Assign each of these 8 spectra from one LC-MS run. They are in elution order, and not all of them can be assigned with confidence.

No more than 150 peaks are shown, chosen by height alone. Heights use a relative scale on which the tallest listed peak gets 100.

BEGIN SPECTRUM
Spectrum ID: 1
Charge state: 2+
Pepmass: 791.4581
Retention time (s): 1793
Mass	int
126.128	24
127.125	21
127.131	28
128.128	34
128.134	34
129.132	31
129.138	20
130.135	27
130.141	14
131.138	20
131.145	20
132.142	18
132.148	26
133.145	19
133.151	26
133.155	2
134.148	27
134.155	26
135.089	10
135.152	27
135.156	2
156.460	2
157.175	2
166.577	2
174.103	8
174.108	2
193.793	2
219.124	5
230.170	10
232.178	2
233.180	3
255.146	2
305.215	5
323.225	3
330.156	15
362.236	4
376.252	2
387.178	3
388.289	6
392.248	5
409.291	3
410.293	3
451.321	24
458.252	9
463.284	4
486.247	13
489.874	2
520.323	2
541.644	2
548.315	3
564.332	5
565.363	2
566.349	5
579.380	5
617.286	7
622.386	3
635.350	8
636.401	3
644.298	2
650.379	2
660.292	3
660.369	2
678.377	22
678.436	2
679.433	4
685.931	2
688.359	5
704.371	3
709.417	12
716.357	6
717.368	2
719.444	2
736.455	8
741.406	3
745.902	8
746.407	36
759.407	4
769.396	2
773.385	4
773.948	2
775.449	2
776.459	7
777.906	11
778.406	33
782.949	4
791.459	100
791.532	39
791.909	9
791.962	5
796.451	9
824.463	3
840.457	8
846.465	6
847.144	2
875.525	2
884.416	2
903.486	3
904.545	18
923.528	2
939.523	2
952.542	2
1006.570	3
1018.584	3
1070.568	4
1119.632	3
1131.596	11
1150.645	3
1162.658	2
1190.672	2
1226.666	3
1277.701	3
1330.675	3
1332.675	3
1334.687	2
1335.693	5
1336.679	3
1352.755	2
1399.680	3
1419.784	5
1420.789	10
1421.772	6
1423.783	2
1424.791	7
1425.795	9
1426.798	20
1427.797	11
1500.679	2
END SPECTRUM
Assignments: y1 (451.32), y2 (566.35), y3 (679.43), y4 (736.46), y6 (904.55), y7 (1018.58), y8 (1119.63), y9 (1190.67), b1 (392.25), b2 (463.28), b3 (564.33), b4 (678.38), b6 (846.47), b7 (903.49), b9 (1131.60), b4-H2O (660.37), a4 (650.38), parent-NH3++ (782.95), parent++ (791.46), whole tag (305.22), reporter ion (126.13), reporter ion (127.13), reporter ion (127.13), reporter ion (128.13), reporter ion (128.13), reporter ion (129.13), reporter ion (129.14), reporter ion (130.14), reporter ion (130.14), reporter ion (131.14), reporter ion (131.15), reporter ion (132.14), reporter ion (132.15), reporter ion (133.15), reporter ion (133.15), reporter ion (133.16), reporter ion (134.15), reporter ion (134.16), reporter ion (135.15), reporter ion (135.16), parent++ isotope (791.96)
Suggested sequence: [TMTpro]-SATNPAGLDK[TMTpro] - firm, 99%
Mass error: -0.2 ppm | Bond coverage: 8 of 9 | Source protein: Testican-2 (Spock2, Q9ER58) | Organism: Mus musculus

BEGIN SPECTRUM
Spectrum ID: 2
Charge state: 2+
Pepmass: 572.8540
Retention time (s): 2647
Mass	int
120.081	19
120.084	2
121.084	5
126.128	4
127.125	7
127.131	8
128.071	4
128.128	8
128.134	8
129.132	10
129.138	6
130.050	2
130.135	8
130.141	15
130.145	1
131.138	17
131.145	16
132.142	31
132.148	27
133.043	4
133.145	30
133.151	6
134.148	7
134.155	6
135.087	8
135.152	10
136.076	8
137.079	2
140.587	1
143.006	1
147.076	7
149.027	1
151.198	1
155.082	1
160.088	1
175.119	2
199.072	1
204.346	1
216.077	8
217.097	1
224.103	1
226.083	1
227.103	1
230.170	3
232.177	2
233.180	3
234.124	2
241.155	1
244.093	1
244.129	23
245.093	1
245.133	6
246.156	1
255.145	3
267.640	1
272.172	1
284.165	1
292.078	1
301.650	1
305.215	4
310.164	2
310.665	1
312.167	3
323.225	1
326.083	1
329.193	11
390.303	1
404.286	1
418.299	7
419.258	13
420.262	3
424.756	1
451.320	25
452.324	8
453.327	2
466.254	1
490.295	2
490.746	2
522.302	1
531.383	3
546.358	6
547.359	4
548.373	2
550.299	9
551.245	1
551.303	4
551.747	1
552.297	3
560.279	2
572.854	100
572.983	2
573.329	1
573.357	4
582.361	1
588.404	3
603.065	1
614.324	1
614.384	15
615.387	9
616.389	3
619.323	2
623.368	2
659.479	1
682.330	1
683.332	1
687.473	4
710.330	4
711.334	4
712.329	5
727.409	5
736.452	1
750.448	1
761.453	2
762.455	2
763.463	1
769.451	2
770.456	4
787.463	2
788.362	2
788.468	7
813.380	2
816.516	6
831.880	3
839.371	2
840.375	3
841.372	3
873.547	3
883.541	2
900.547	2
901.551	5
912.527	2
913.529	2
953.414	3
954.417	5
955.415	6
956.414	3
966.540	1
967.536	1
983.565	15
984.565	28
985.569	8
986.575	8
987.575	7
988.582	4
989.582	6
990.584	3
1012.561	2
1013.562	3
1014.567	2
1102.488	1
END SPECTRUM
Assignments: y1 (175.12), y2 (272.17), y3 (329.19), y6 (614.32), y7 (727.41), b1 (418.30), b2 (531.38), b3 (588.40), b4 (687.47), b5 (816.52), y2-NH3 (255.15), y3-NH3 (312.17), a1 (390.30), a4 (659.48), parent++ (572.85), whole tag (305.22), reporter ion (126.13), reporter ion (127.13), reporter ion (127.13), reporter ion (128.13), reporter ion (128.13), reporter ion (129.13), reporter ion (129.14), reporter ion (130.14), reporter ion (130.14), reporter ion (130.15), reporter ion (131.14), reporter ion (131.15), reporter ion (132.14), reporter ion (132.15), reporter ion (133.15), reporter ion (133.15), reporter ion (134.15), reporter ion (134.16), reporter ion (135.15), parent++ isotope (573.36)
Suggested sequence: [TMTpro]-ILGVEGPR - good, 90%
Mass error: -0.2 ppm | Bond coverage: 7 of 7 | Source protein: NLR family member X1 (Nlrx1, Q3TL44) | Organism: Mus musculus

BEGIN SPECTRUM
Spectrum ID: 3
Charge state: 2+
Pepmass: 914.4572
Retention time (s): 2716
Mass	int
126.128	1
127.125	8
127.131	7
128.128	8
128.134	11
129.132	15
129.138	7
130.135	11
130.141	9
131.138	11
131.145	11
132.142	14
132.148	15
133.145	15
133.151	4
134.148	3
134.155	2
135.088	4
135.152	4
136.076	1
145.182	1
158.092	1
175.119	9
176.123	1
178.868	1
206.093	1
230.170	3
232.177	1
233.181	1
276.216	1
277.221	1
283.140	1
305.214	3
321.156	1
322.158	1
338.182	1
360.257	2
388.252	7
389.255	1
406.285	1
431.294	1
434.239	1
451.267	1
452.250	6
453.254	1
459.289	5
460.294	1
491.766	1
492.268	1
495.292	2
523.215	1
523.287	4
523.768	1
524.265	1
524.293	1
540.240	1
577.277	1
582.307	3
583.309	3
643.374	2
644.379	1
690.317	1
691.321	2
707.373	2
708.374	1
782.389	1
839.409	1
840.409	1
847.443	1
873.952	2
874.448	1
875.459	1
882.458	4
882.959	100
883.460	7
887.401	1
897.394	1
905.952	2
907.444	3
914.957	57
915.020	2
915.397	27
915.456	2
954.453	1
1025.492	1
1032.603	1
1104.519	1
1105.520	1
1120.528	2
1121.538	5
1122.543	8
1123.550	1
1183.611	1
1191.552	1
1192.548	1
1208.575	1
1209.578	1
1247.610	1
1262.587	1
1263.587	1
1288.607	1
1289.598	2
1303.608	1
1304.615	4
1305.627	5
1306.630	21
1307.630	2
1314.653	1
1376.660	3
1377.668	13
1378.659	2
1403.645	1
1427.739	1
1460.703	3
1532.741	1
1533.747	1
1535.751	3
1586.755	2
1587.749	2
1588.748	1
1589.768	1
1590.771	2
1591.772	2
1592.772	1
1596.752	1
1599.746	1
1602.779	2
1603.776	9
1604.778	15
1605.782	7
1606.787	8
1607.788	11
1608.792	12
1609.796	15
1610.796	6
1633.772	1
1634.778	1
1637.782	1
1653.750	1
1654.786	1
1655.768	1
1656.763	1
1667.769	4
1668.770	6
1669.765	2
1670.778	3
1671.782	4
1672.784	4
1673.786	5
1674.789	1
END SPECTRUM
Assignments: y1 (175.12), y2 (338.18), y3 (451.27), y4 (582.31), y6 (782.39), y7 (839.41), y10 (1121.54), y11 (1208.58), y12 (1305.63), y13 (1376.66), b1 (452.25), b2 (523.29), b4 (707.37), y1-NH3 (158.09), y2-NH3 (321.16), y3-NH3 (434.24), y10-NH3 (1104.52), y11-NH3 (1191.55), y12-NH3 (1288.61), b2-CH4SO (459.29), b4-CH4SO (643.37), a2 (495.29), parent-CH4SO++ (882.46), parent-NH3++ (905.95), Y immonium (136.08), whole tag (305.21), reporter ion (126.13), reporter ion (127.13), reporter ion (127.13), reporter ion (128.13), reporter ion (128.13), reporter ion (129.13), reporter ion (129.14), reporter ion (130.14), reporter ion (130.14), reporter ion (131.14), reporter ion (131.15), reporter ion (132.14), reporter ion (132.15), reporter ion (133.15), reporter ion (133.15), reporter ion (134.15), reporter ion (134.16), reporter ion (135.15), y1 isotope (176.12), y2-NH3 isotope (322.16), b1 isotope (453.25), b2-CH4SO isotope (460.29), b2 isotope (524.29), y4 isotope (583.31), b4-CH4SO isotope (644.38), b4 isotope (708.37), y10-NH3 isotope (1105.52), y11-NH3 isotope (1192.55), y11 isotope (1209.58)
Suggested sequence: [TMTpro]-M[Oxidation]APSPANGAEMLYR - good, 85%
Mass error: +1.0 ppm | Bond coverage: 10 of 13 | Source protein: Receptor expression-enhancing protein 5 (Reep5, Q60870) | Organism: Mus musculus

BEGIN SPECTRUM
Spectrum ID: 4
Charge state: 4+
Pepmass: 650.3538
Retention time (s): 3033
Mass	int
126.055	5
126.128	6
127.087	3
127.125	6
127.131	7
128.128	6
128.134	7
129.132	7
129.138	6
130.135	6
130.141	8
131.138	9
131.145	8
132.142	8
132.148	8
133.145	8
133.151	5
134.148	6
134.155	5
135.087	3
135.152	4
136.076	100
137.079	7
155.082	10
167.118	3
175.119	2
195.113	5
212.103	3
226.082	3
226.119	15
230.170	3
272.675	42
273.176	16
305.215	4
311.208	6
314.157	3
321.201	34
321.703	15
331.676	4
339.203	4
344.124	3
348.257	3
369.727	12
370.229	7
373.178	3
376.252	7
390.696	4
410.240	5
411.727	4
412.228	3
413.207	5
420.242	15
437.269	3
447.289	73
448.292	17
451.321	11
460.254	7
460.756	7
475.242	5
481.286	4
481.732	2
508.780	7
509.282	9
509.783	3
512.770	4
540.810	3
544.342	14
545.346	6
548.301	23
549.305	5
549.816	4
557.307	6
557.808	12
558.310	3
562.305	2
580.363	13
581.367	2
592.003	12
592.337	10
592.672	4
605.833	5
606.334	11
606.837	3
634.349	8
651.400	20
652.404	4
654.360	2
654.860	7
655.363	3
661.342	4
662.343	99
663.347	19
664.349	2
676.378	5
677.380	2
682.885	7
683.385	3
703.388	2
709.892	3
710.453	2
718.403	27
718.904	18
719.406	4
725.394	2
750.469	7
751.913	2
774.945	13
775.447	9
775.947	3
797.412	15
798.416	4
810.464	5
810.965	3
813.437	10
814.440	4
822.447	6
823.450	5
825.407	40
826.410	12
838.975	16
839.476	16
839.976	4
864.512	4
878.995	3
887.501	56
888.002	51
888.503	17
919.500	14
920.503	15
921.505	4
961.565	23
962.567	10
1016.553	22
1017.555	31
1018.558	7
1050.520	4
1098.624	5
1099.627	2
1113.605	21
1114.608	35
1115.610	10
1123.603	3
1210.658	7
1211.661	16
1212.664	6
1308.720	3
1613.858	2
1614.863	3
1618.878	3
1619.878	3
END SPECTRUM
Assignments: y1 (451.32), y2 (580.36), y4 (750.47), y5 (864.51), y6 (961.57), y6++ (481.29), y7 (1098.62), y7++ (549.82), y9++ (682.89), y10++ (718.40), y11++ (774.95), y12++ (810.46), y13++ (838.98), y14++ (887.50), y14+++ (592.00), b1 (420.24), b2 (548.30), b3 (662.34), b4 (825.41), b7 (1050.52), y7-H2O++ (540.81), y10-NH3++ (709.89), y14-NH3++ (879.00), a3 (634.35), a4 (797.41), int. PG-CO (127.09), int. PG (155.08), int. PN (212.10), int. PGA (226.12), int. PGAI (339.20), int. PGAIA (410.24), int. AIH[Oxidation]H (475.24), Y immonium (136.08), whole tag (305.22), reporter ion (126.13), reporter ion (127.13), reporter ion (127.13), reporter ion (128.13), reporter ion (128.13), reporter ion (129.13), reporter ion (129.14), reporter ion (130.14), reporter ion (130.14), reporter ion (131.14), reporter ion (131.15), reporter ion (132.14), reporter ion (132.15), reporter ion (133.15), reporter ion (133.15), reporter ion (134.15), reporter ion (134.16), reporter ion (135.15), Y immonium isotope (137.08), b2 isotope (549.31), y2 isotope (581.37), y14+++ isotope (592.34), y14+++ 2nd isotope (592.67), b3 isotope (663.35), b3 2nd isotope (664.35), y9++ isotope (683.39), y10++ isotope (718.90), y10++ 2nd isotope (719.41), y11++ isotope (775.45), y11++ 2nd isotope (775.95), a4 isotope (798.42), y12++ isotope (810.97), b4 isotope (826.41), y13++ isotope (839.48), y13++ 2nd isotope (839.98), y14++ isotope (888.00), y14++ 2nd isotope (888.50), y6 isotope (962.57), y7 isotope (1099.63)
Suggested sequence: [TMTpro]-DQNYPGAIAIH[Oxidation]HPNVAEK[TMTpro] - tentative, 60%; else [TMTpro]-DQNYPGAIAIHH[Oxidation]PNVAEK[TMTpro] - speculative, 15%

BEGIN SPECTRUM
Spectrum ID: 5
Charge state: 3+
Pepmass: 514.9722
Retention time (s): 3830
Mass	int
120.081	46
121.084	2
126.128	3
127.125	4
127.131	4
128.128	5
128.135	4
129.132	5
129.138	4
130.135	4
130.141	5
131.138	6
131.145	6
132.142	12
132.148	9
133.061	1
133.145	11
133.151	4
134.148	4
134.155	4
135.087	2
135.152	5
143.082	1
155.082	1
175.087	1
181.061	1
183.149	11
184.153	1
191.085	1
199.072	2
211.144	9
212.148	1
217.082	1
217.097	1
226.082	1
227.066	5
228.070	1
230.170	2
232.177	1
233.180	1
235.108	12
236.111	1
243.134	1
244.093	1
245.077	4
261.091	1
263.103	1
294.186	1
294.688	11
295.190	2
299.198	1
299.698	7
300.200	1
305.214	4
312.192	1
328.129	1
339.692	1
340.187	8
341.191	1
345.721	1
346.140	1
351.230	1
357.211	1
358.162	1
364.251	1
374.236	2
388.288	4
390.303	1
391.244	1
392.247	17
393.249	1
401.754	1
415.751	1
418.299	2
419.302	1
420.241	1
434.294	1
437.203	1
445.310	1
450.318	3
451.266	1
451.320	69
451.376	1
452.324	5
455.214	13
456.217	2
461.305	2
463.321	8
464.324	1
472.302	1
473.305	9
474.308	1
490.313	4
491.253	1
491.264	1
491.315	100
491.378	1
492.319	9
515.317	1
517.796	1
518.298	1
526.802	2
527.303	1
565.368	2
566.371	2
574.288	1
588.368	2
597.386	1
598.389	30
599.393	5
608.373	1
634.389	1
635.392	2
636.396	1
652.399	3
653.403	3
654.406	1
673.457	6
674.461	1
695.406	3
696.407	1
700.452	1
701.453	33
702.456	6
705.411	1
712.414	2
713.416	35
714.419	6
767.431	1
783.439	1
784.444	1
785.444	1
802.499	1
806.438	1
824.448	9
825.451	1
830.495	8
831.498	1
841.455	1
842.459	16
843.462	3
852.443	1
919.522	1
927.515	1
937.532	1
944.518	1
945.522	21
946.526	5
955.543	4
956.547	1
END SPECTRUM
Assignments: y1 (451.32), y2 (598.39), y2++ (299.70), y3 (713.42), y3++ (357.21), y4 (842.46), y5 (955.54), y6++ (526.80), b1 (392.25), b2 (491.32), b3 (588.37), b4 (701.45), b5 (830.50), b6 (945.52), y1-NH3 (434.29), y3-H2O (695.41), y4-H2O (824.45), y5-H2O (937.53), y6-H2O++ (517.80), b2-H2O (473.31), b6-H2O (927.52), a1 (364.25), a2 (463.32), a4 (673.46), a5 (802.50), int. PL-CO (183.15), int. PL (211.14), int. ED-CO (217.08), int. ED-H2O (227.07), int. DF-CO (235.11), int. LE (243.13), int. ED (245.08), int. DF (263.10), int. PLE (340.19), int. LED (358.16), int. PLED (455.21), F immonium (120.08), whole tag (305.21), reporter ion (126.13), reporter ion (127.13), reporter ion (127.13), reporter ion (128.13), reporter ion (128.14), reporter ion (129.13), reporter ion (129.14), reporter ion (130.14), reporter ion (130.14), reporter ion (131.14), reporter ion (131.15), reporter ion (132.14), reporter ion (132.15), reporter ion (133.15), reporter ion (133.15), reporter ion (134.15), reporter ion (134.16), reporter ion (135.15), F immonium isotope (121.08), int. PL-CO isotope (184.15), int. PL isotope (212.15), int. ED-H2O isotope (228.07), int. DF-CO isotope (236.11), y2++ isotope (300.20), int. PLE isotope (341.19), b1 isotope (393.25), y1 isotope (452.32), int. PLED isotope (456.22), a2 isotope (464.32), b2-H2O isotope (474.31), b2 isotope (492.32), y6-H2O++ isotope (518.30), y6++ isotope (527.30), y2 isotope (599.39), a4 isotope (674.46), y3-H2O isotope (696.41), b4 isotope (702.46), y3 isotope (714.42), y4-H2O isotope (825.45), b5 isotope (831.50), y4 isotope (843.46), b6 isotope (946.53), y5 isotope (956.55)
Suggested sequence: [TMTpro]-SVPLEDFK[TMTpro] - firm, 99%
Mass error: -0.2 ppm | Bond coverage: 7 of 7 | Source protein: 2-oxoglutarate dehydrogenase-like, mitochondrial (Ogdhl, E9Q7L0) | Organism: Mus musculus

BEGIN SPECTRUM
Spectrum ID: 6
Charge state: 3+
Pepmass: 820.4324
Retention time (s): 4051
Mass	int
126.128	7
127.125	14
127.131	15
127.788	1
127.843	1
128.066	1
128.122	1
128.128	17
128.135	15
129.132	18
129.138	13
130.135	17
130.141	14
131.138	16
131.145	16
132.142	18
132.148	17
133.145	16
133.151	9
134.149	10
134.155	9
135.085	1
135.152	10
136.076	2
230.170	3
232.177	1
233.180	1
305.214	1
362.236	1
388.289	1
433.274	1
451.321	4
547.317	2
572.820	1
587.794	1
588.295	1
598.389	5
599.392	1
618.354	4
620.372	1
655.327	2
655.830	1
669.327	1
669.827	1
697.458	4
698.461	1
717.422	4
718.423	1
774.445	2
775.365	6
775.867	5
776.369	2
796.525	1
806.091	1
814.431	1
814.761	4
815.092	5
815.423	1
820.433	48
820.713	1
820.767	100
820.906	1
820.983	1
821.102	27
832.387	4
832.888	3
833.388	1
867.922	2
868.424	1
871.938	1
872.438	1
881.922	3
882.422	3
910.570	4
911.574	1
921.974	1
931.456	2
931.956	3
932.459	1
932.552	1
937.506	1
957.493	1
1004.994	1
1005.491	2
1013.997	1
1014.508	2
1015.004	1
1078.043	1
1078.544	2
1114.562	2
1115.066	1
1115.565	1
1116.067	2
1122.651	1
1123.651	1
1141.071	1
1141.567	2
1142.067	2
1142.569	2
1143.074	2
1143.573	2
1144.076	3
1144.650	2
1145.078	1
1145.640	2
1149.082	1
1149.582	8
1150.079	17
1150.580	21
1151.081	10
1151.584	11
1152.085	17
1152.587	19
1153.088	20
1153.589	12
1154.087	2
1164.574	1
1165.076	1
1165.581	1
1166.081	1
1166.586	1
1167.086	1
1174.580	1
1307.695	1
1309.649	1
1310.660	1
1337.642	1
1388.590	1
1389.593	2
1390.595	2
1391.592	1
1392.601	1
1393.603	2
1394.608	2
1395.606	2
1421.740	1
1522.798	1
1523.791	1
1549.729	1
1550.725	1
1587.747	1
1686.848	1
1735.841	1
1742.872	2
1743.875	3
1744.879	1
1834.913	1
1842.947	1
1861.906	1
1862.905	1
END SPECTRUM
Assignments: y1 (451.32), y2 (598.39), y3 (697.46), y4 (796.53), y5 (910.57), y7++ (572.82), y8 (1307.70), y9 (1421.74), y10 (1522.80), y12 (1742.87), y12++ (871.94), b1 (362.24), b2 (433.27), b3 (547.32), b4 (618.35), b5 (717.42), b6 (774.45), b7 (937.51), b12 (1549.73), b15 (1861.91), parent-H2O+++ (814.43), parent-NH3+++ (814.76), parent+++ (820.43), Y immonium (136.08), whole tag (305.21), reporter ion (126.13), reporter ion (127.13), reporter ion (127.13), reporter ion (128.12), reporter ion (128.13), reporter ion (128.14), reporter ion (129.13), reporter ion (129.14), reporter ion (130.14), reporter ion (130.14), reporter ion (131.14), reporter ion (131.15), reporter ion (132.14), reporter ion (132.15), reporter ion (133.15), reporter ion (133.15), reporter ion (134.15), reporter ion (134.16), reporter ion (135.15), y2 isotope (599.39), y3 isotope (698.46), b5 isotope (718.42), parent-NH3+++ isotope (815.09), parent-NH3+++ 2nd isotope (815.42), parent+++ isotope (820.77), parent+++ 2nd isotope (821.10), y12++ isotope (872.44), y5 isotope (911.57), y10 isotope (1523.79), b12 isotope (1550.73), y12 isotope (1743.88), y12 2nd isotope (1744.88), b15 isotope (1862.91)
Suggested sequence: [TMTpro]-GANAVGYTNYPDNVVFK[TMTpro] with a sodium ion in place of a proton (+21.982 Da); the site is not settled - good, 90%

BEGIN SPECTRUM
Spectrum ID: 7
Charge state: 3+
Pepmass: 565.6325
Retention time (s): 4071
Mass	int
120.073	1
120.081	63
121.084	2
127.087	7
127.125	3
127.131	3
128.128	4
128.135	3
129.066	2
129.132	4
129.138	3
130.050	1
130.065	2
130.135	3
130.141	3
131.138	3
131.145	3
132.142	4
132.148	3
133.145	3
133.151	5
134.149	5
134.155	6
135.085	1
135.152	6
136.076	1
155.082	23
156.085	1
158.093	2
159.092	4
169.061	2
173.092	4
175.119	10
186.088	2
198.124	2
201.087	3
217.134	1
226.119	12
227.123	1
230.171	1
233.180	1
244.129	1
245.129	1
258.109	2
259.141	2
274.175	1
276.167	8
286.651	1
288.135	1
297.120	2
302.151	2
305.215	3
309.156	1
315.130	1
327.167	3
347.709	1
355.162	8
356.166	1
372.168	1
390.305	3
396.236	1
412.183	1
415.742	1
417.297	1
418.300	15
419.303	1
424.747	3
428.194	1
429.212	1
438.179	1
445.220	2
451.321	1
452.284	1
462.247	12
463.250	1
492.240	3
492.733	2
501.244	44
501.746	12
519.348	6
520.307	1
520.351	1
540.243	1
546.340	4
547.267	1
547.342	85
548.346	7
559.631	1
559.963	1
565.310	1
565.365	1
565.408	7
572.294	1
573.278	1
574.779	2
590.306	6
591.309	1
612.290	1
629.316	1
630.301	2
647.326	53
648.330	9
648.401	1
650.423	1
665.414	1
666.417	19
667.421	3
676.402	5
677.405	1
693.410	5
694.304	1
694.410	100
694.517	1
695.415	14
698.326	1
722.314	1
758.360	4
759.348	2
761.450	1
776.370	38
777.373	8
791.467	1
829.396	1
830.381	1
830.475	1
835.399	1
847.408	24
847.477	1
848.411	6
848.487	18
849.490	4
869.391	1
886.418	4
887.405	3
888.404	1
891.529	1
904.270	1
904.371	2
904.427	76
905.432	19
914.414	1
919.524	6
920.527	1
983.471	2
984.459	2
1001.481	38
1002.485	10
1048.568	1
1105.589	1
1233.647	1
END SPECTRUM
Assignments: y1 (175.12), y2 (276.17), y3 (462.25), y4 (590.31), y5 (647.33), y6 (776.37), y7 (847.41), y8 (904.43), y9 (1001.48), y9++ (501.24), y10++ (574.78), b1 (418.30), b2 (547.34), b3 (694.41), b4 (791.47), b5 (848.49), b6 (919.52), b7 (1048.57), b8 (1105.59), b9 (1233.65), y1-NH3 (158.09), y2-NH3 (259.14), y3-NH3 (445.22), y4-H2O (572.29), y4-NH3 (573.28), y4-H2O++ (286.65), y5-H2O (629.32), y5-NH3 (630.30), y6-H2O (758.36), y6-NH3 (759.35), y7-H2O (829.40), y7-NH3 (830.38), y8-H2O (886.42), y8-NH3 (887.41), y9-H2O (983.47), y9-NH3 (984.46), y9-H2O++ (492.24), y9-NH3++ (492.73), b3-H2O (676.40), b5-H2O (830.48), a1 (390.31), a2 (519.35), a3 (666.42), a6 (891.53), parent-H2O+++ (559.63), int. PG-CO (127.09), int. GA (129.07), int. PG (155.08), int. AE-CO (173.09), int. GQ (186.09), int. AE (201.09), int. FP-CO (217.13), int. PGA (226.12), int. FP (245.13), int. GAE (258.11), int. WT (288.14), int. EGQ-H2O (297.12), int. FPG (302.15), int. EGQ (315.13), int. PGAE (355.16), int. GQW (372.17), int. PGAEG (412.18), int. PGAEGQ (540.24), F immonium (120.08), W immonium (159.09), whole tag (305.22), reporter ion (127.13), reporter ion (127.13), reporter ion (128.13), reporter ion (128.14), reporter ion (129.13), reporter ion (129.14), reporter ion (130.14), reporter ion (130.14), reporter ion (131.14), reporter ion (131.15), reporter ion (132.14), reporter ion (132.15), reporter ion (133.15), reporter ion (133.15), reporter ion (134.15), reporter ion (134.16), reporter ion (135.15), F immonium isotope (121.08), int. PG isotope (156.09), int. PGA isotope (227.12), int. PGAE isotope (356.17), b1 isotope (419.30), y3 isotope (463.25), y9++ isotope (501.75), a2 isotope (520.35), b2 isotope (548.35), parent-H2O+++ isotope (559.96), y4 isotope (591.31), y5 isotope (648.33), a3 isotope (667.42), b3-H2O isotope (677.41), b3 isotope (695.42), y6 isotope (777.37), y7 isotope (848.41), b5 isotope (849.49), y8-NH3 isotope (888.40), y8 isotope (905.43), b6 isotope (920.53), y9 isotope (1002.49)
Suggested sequence: [TMTpro]-LEFPGAEGQWTR - firm, 99%
Mass error: +0.5 ppm | Bond coverage: 11 of 11 | Source protein: Neurexin-1 (Nrxn1, Q9CS84) | Organism: Mus musculus

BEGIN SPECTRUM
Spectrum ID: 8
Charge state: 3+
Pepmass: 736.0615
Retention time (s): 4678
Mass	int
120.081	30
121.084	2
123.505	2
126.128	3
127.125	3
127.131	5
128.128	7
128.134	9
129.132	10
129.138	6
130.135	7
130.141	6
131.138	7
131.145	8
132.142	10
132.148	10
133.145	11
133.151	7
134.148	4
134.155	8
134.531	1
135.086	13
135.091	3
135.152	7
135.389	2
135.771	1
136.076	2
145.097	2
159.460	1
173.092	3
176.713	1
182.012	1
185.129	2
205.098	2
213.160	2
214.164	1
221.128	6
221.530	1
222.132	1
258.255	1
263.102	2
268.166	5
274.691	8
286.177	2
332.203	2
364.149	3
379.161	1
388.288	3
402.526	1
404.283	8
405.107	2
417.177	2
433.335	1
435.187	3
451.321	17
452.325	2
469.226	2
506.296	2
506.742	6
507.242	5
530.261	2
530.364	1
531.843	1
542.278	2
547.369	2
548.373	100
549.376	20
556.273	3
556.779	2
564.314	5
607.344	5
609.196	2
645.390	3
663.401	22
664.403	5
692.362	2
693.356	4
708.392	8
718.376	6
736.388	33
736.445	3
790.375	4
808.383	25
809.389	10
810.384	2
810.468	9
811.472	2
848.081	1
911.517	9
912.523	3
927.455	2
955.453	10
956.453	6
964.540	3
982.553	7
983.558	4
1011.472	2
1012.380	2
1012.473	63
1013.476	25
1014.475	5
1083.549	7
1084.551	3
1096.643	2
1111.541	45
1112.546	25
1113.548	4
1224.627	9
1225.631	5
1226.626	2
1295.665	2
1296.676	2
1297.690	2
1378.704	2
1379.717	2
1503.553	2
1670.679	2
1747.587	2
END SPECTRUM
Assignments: y1 (451.32), y2 (548.37), y2++ (274.69), y3 (663.40), y3++ (332.20), y4 (810.47), y5 (911.52), y6 (982.55), b1 (404.28), b2 (564.31), b3 (693.36), b4 (808.38), b5 (955.45), b6 (1012.47), b7 (1111.54), b8 (1224.63), b9 (1295.67), y2-H2O (530.36), y3-H2O (645.39), y6-H2O (964.54), b4-H2O (790.38), b10-H2O (1378.70), a5 (927.46), a7 (1083.55), int. AT-CO (145.10), int. AT (173.09), int. IA (185.13), int. FG (205.10), int. VI (213.16), int. DF (263.10), int. IAT-H2O (268.17), int. IAT (286.18), int. TFD (364.15), int. C[Carbamidomethyl]ED (405.11), int. ATFD (435.19), F immonium (120.08), reporter ion (126.13), reporter ion (127.13), reporter ion (127.13), reporter ion (128.13), reporter ion (128.13), reporter ion (129.13), reporter ion (129.14), reporter ion (130.14), reporter ion (130.14), reporter ion (131.14), reporter ion (131.15), reporter ion (132.14), reporter ion (132.15), reporter ion (133.15), reporter ion (133.15), reporter ion (134.15), reporter ion (134.16), reporter ion (135.15), F immonium isotope (121.08), y1 isotope (452.33), y2 isotope (549.38), y3 isotope (664.40), b4 isotope (809.39), y4 isotope (811.47), y5 isotope (912.52), b5 isotope (956.45), y6 isotope (983.56), b6 isotope (1013.48), b6 2nd isotope (1014.48), a7 isotope (1084.55), b7 isotope (1112.55), b7 2nd isotope (1113.55), b8 isotope (1225.63), b8 2nd isotope (1226.63), b9 isotope (1296.68), b9 2nd isotope (1297.69), b10-H2O isotope (1379.72)
Suggested sequence: [TMTpro]-VC[Carbamidomethyl]EDFGVIATFDPK[TMTpro] - firm, 99%
Mass error: -0.5 ppm | Bond coverage: 13 of 13

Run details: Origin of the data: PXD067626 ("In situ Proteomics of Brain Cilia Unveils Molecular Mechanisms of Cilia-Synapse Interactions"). Sample: Mus musculus. The proteins underwent trypsin digestion. Fragmentation technique: HCD.